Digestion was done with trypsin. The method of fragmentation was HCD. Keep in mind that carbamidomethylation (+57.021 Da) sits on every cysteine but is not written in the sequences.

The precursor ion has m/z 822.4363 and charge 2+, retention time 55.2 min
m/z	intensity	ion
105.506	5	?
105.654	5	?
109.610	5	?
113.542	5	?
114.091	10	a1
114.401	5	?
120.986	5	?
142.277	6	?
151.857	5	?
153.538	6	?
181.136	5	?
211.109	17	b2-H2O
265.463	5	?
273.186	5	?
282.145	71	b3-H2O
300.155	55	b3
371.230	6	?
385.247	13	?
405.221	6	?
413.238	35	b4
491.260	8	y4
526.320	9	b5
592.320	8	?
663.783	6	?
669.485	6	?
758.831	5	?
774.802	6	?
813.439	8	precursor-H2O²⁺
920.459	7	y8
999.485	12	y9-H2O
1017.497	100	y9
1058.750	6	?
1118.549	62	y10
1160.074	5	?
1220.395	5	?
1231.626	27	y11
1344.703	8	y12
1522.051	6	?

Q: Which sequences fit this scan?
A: [Acetyl]-VSALLTPAEQTGTWK [99%]

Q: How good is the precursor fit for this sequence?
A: The m/z should be 822.4356 in theory, so the error is +0.9 ppm.

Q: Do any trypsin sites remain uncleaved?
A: None.

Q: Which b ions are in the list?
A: b3, b4 and b5.

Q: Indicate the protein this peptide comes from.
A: Apolipoprotein B-100 (APOB, P04114), residues 1968 to 1982.